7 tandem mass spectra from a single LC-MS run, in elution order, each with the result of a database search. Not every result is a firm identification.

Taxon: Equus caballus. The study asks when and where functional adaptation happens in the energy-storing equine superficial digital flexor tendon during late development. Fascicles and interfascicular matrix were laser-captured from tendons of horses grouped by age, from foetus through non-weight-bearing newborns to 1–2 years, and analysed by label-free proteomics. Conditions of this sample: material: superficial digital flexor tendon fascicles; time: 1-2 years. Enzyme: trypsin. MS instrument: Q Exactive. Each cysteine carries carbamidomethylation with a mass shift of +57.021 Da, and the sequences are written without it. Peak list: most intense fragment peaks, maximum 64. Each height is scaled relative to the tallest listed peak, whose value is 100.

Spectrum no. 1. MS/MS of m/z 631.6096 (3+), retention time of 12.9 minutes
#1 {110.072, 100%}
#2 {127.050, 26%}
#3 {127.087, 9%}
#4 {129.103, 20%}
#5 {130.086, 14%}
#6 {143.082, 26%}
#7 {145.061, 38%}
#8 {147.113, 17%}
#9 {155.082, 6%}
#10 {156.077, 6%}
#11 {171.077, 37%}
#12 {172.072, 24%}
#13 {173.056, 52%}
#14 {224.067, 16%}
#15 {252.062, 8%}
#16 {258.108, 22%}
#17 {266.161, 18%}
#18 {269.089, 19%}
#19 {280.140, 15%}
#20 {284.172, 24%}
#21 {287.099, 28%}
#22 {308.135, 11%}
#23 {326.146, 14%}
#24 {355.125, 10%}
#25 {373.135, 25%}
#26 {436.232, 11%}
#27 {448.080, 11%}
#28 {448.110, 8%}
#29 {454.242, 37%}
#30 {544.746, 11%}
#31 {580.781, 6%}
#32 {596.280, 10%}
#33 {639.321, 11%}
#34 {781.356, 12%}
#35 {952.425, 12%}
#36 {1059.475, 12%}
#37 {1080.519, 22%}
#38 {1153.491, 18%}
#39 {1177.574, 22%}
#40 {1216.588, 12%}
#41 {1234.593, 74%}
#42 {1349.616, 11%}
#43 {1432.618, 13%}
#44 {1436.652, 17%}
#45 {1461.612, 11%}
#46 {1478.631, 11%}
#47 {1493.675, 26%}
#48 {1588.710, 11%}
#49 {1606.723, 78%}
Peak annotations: y1+ +K 147.113, y2+ +H 284.172, y4+ +P(ox)G 454.242, y6+ +GQ 639.321, y10+ 1080.519, y11+ +P 1177.574, y12+ +G 1234.593, y13+ +D 1349.616, y14+ +S 1436.652, y15+ +G 1493.675, y16+ +P(ox) 1606.723, b2+ +DG 173.056, b3+ +N 287.099, y1-H2O+ 129.103, y1-NH3+ 130.086, y2-H2O+ 266.161, y4-H2O+ 436.232, y11-NH3++ 580.781, y12-H2O+ 1216.588, y16-H2O+ 1588.710, b3-H2O+ 269.089, a2+ 145.061, internal GP-CO 127.087, internal P(ox)G-CO 143.082, internal GP 155.082, internal P(ox)G 171.077, internal GN 172.072, internal P(ox)GS 258.108, internal P(ox)GH 308.135, internal P(ox)GSD 373.135, internal PP(ox)GRDG 596.280, imm(H) 110.072
Peptide candidates:
1) DGNP(ox)GSDGPP(ox)GRDGQP(ox)GHK (75%)

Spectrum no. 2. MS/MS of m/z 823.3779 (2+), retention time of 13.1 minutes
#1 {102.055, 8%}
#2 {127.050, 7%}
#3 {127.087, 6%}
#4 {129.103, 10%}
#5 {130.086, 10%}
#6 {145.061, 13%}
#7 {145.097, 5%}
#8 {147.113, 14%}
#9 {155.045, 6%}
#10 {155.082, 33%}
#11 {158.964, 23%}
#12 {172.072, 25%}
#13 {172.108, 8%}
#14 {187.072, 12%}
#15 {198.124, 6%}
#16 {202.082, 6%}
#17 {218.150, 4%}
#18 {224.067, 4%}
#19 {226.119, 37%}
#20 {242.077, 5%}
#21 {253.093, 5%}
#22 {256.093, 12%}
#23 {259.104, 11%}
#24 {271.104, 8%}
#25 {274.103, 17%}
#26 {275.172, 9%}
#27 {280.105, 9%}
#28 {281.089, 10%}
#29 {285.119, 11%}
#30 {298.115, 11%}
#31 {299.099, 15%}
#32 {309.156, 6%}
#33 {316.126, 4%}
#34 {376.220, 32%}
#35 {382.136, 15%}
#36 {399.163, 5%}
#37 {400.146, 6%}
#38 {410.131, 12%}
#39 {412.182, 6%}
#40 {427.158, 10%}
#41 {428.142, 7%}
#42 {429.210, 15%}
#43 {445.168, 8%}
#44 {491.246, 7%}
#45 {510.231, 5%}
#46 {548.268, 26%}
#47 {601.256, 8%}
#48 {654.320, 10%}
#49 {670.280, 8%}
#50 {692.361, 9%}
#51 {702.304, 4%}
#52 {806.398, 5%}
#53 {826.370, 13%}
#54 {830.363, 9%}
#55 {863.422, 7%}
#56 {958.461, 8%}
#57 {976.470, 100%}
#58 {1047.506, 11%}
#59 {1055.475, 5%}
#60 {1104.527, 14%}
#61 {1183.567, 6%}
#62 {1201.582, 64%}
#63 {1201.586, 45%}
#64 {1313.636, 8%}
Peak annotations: no ion series assigned
Peptide candidates: no reliable match

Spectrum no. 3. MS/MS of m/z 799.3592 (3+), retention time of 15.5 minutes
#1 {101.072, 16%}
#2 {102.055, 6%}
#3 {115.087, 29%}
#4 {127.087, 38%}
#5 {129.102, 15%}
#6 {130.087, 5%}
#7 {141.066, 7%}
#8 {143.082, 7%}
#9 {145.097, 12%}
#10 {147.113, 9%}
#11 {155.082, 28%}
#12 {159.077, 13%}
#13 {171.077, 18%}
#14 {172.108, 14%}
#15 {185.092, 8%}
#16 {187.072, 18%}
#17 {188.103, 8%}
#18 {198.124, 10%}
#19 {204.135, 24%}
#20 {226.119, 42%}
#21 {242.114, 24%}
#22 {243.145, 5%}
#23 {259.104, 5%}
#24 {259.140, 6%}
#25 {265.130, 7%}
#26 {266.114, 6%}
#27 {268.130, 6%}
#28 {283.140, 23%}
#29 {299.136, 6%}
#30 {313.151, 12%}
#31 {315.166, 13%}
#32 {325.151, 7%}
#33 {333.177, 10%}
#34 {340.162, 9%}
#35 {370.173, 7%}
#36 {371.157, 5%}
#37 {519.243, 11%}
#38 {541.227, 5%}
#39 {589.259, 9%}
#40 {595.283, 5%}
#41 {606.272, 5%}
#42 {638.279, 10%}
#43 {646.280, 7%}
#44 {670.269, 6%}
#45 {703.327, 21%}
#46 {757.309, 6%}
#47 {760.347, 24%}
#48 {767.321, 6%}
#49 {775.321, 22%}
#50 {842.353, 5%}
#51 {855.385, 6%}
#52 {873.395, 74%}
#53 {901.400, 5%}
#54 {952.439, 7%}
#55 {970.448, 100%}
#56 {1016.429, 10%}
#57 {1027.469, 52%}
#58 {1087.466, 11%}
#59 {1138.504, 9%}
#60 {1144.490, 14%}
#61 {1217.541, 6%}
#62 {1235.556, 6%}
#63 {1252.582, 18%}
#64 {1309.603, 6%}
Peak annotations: no ion series assigned
Peptide candidates: not identified

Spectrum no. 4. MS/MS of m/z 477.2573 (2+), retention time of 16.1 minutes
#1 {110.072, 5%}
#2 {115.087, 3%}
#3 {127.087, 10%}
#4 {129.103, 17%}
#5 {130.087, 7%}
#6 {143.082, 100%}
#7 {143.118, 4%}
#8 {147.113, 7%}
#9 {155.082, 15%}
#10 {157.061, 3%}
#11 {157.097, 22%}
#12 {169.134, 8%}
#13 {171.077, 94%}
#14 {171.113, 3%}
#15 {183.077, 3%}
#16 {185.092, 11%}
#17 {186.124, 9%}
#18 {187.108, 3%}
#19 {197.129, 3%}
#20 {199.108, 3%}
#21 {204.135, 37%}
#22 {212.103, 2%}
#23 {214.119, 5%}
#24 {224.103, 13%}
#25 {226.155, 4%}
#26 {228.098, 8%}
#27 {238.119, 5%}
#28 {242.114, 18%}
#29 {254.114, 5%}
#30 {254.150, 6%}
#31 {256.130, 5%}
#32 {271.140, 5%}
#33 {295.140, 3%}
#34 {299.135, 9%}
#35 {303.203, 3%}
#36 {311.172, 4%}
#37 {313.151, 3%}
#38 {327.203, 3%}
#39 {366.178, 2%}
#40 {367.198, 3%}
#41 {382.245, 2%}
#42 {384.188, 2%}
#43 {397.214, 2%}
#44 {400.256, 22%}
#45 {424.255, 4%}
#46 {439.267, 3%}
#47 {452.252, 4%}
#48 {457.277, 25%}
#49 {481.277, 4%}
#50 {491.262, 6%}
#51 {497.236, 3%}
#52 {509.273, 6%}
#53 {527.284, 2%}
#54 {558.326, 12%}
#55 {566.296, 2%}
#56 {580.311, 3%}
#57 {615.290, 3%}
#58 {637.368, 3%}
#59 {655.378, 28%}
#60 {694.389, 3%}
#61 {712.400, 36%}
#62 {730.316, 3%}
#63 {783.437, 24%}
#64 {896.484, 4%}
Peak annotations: y1+ +K 147.113, y2+ +G 204.135, y3+ +V 303.203, y4+ +P 400.256, y5+ +G 457.277, y6+ +T 558.326, y7+ +P 655.378, y8+ +G 712.400, y9+ +A 783.437, y10+ +P(ox) 896.484, b2+ +GP(ox) 171.077, b3+ +A 242.114, b4+ +G 299.135, b6+ +PT 497.236, y1-H2O+ 129.103, y1-NH3+ 130.087, y2-H2O+ 186.124, y2-NH3+ 187.108, y4-H2O+ 382.245, y7-H2O+ 637.368, y8-H2O+ 694.389, b3-H2O+ 224.103, a2+ 143.082, a3+ 214.119, a4+ 271.140, internal GP-CO 127.087, internal GP 155.082, internal VG 157.097, internal PV-CO 169.134, internal PT-CO 171.113, internal P(ox)A 185.092, internal PV 197.129, internal PT 199.108, internal GPT-H2O 238.119, internal GPV 254.150, internal GPT 256.130, internal GPVG 311.172, internal GPTG 313.151, internal PTGPV 452.252, internal PTGPVG 509.273
Peptide candidates:
1) GP(ox)AGPTGPVGK (90%)
Elemental formula: C41H68N12O14; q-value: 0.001; Protein match: Collagen type I alpha 2 chain (COL1A2, F6RTI8); Order not fixed by the main ion series: none

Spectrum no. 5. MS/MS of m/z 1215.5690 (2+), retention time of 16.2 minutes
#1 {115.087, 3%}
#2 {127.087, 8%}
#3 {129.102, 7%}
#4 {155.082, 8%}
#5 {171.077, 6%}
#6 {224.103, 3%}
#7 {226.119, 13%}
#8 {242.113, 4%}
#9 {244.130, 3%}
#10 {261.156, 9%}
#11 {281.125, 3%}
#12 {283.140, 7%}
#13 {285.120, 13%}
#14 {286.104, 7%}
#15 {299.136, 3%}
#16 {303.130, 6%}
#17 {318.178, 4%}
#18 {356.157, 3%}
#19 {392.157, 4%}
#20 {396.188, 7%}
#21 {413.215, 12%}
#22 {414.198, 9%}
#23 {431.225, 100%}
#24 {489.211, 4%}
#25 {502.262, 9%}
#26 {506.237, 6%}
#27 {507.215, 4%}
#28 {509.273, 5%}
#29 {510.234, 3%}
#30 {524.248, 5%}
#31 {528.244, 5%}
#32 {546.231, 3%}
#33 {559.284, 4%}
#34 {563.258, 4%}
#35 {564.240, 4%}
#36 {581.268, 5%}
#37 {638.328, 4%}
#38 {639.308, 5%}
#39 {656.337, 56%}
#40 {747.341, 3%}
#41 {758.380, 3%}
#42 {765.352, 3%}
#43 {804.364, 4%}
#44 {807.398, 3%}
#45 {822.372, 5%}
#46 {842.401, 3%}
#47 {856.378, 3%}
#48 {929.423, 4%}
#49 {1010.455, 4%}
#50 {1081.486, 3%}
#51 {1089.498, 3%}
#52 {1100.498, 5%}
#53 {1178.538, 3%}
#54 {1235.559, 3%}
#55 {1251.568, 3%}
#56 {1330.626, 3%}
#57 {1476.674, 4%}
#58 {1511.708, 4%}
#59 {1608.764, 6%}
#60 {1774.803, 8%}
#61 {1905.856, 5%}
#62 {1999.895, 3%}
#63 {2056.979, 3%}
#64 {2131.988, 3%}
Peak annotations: y2+ +NK 261.156, y3+ +G 318.178, y4+ +P(ox) 431.225, y5+ +A 502.262, y6+ +G 559.284, y7+ +P 656.337, y9+ +GE 842.401, y12+ +GNS 1100.498, y16+ 1511.708, y17+ +P 1608.764, y23+ 2131.988, b2+ +GP 155.082, b3+ +S 242.113, b4+ +G 299.136, b5+ +P 396.188, b6+ +Q 524.248, b7+ +G 581.268, b9+ +PS 765.352, b10+ +G 822.372, b13+ +PP(ox)G 1089.498, b20+ 1774.803, b23+ +PGA 1999.895, y1-H2O+ 129.102, y2-NH3+ 244.130, y4-H2O+ 413.215, y4-NH3+ 414.198, y7-NH3+ 639.308, y26-NH3++ 1178.538, b3-H2O+ 224.103, b4-H2O+ 281.125, b6-H2O+ 506.237, b6-NH3+ 507.215, b7-H2O+ 563.258, b7-NH3+ 564.240, b9-H2O+ 747.341, b10-H2O+ 804.364, a2+ 127.087, internal P(ox)G 171.077, internal PQ 226.119, internal GPQ 283.140, internal P(ox)GN 285.120, internal AP(ox)GN 356.157, internal PP(ox)GP(ox)K 509.273, internal PGAP(ox)GN 510.234
Peptide candidates:
1) GPSGPQGPSGPP(ox)GP(ox)KGNSGEPGAP(ox)GNK (75%)

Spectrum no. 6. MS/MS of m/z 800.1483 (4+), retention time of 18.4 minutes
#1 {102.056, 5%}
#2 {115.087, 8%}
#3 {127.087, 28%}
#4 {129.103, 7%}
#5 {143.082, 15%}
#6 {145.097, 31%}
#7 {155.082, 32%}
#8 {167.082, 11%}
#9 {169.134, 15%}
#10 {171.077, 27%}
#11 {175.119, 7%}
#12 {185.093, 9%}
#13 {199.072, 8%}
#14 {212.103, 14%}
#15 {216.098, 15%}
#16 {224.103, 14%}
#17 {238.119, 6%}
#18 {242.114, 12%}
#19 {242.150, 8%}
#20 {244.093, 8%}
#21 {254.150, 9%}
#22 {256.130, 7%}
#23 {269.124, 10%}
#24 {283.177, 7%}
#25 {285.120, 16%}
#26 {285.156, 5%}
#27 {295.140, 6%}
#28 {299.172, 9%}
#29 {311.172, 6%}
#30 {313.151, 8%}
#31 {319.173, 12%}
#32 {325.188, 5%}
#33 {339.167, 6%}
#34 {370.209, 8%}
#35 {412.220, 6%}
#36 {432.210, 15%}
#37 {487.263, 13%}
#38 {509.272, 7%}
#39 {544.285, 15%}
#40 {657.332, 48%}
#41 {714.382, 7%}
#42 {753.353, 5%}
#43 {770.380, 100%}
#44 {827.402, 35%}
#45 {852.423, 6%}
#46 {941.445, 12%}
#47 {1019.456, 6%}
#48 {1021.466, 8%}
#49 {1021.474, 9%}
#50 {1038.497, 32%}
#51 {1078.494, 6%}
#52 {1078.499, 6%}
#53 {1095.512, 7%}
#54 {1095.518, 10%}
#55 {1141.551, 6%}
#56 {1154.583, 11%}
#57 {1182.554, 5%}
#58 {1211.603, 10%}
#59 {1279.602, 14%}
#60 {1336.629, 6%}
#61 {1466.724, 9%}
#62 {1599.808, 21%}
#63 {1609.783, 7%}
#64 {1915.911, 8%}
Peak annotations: no ion series assigned
Peptide candidates: unidentified

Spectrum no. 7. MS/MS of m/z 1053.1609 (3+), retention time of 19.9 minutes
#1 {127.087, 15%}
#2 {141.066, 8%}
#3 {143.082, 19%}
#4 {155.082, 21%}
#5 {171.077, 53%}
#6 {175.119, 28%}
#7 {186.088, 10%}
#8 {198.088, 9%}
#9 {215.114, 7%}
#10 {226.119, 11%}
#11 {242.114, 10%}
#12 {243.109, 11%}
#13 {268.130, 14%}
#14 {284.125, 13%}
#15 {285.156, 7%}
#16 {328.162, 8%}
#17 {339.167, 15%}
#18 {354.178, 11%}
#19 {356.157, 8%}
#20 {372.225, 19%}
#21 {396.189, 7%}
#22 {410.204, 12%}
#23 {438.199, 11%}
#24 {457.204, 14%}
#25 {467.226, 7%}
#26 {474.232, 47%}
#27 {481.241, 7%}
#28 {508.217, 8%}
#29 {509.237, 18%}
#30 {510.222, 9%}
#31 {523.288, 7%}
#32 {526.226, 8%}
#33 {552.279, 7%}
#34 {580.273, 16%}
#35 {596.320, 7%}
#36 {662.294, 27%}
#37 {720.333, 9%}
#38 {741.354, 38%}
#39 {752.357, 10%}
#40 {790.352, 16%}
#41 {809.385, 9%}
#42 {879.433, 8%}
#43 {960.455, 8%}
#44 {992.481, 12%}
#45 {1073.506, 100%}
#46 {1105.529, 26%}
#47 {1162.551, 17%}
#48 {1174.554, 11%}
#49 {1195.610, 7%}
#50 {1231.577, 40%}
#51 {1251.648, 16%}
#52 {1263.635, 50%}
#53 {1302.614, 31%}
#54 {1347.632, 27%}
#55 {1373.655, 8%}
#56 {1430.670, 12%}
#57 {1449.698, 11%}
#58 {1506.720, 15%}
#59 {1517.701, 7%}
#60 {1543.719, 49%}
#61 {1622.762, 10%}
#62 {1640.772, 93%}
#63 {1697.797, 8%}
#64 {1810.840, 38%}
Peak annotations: y1+ +R 175.119, y4+ +P(ox)GE 474.232, y6+ +GM 662.294, y7+ +Q 790.352, y9+ +GL 960.455, y10+ +P(ox) 1073.506, y11+ +T 1174.554, y12+ +G 1231.577, y13+ +A 1302.614, y14+ +A 1373.655, y15+ +G 1430.670, y16+ +P(ox) 1543.719, y17+ +P 1640.772, y18+ +G 1697.797, y19+ +P(ox) 1810.840, b3+ +GGA 186.088, b4+ +G 243.109, b5+ +P(ox) 356.157, b7+ +P(ox)G 526.226, b17+ 1347.632, b19+ +P(ox)G 1517.701, y4-NH3+ 457.204, y17-H2O+ 1622.762, b7-H2O+ 508.217, a4+ 215.114, a5+ 328.162, internal GP-CO 127.087, internal AA 143.082, internal GP 155.082, internal GP(ox) 171.077, internal GPA 226.119, internal AGP(ox) 242.114, internal P(ox)GP 268.130, internal GP(ox)P(ox) 284.125, internal AP(ox)GP 339.167, internal PAGAP(ox) 410.204, internal P(ox)GPP(ox)G 438.199, internal PAGAP(ox)G 467.226, internal P(ox)GPP(ox)GA 509.237, internal P(ox)P(ox)GPE 510.222
Peptide candidates:
1) GGAGP(ox)P(ox)GPEGGKGPAGAP(ox)GPP(ox)GAAGTP(ox)GLQGMP(ox)GER (75%)